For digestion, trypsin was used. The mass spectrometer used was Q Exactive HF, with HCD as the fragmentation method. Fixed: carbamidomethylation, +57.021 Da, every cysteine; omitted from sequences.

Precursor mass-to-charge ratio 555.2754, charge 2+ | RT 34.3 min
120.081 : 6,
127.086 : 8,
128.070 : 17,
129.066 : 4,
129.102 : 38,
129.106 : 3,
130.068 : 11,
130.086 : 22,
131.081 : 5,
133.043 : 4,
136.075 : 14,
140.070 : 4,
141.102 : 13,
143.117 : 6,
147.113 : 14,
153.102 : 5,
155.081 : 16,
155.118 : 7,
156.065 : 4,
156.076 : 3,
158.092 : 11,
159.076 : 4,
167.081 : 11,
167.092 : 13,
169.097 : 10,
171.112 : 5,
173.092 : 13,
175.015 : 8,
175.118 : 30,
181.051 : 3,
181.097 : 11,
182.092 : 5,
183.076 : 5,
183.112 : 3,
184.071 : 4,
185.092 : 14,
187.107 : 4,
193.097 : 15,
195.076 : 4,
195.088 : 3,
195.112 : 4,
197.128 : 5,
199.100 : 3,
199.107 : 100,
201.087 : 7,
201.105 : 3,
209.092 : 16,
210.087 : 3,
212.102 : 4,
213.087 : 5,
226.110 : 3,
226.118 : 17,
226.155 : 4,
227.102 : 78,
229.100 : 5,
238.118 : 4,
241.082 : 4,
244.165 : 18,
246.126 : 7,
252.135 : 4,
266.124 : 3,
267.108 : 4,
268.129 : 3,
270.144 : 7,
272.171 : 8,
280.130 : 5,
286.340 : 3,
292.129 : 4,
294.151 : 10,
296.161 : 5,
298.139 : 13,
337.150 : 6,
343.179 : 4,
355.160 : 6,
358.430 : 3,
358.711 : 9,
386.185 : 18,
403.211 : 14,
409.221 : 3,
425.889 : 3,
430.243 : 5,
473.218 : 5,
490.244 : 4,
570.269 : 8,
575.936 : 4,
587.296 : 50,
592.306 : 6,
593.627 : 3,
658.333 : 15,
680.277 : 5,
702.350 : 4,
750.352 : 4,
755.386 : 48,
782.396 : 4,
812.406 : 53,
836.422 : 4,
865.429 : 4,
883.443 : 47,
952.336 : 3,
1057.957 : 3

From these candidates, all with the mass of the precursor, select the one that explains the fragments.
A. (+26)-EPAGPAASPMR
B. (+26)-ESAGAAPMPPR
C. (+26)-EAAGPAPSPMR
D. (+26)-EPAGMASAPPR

Select C ((+26)-EAAGPAPSPMR). How many b and y ions does each candidate match? 4 for A, 3 for B, 13 for C and 3 for D.

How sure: probable
Assigned peaks: 127.086 int. GP-CO, 128.070 a1, 129.066 int. AG, 141.102 int. PA-CO, 155.081 int. GP, 156.065 b1, 158.092 y1-NH3, 167.081 int. PS-H2O, 169.097 int. PA, 175.118 y1, 185.092 int. PS, 199.107 a2, 201.105 int. PM-CO, 209.092 b2-H2O, 226.118 int. AGP, 227.102 b2, 229.100 int. PM, 270.144 a3, 280.130 b3-H2O, 294.151 y5(2+), 298.139 b3, 337.150 b4-H2O, 355.160 b4, 386.185 y3-NH3, 403.211 y3, 473.218 y4-NH3, 490.244 y4, 570.269 y5-NH3, 587.296 y5, 658.333 y6, 755.386 y7, 812.406 y8, 865.429 y9-H2O, 883.443 y9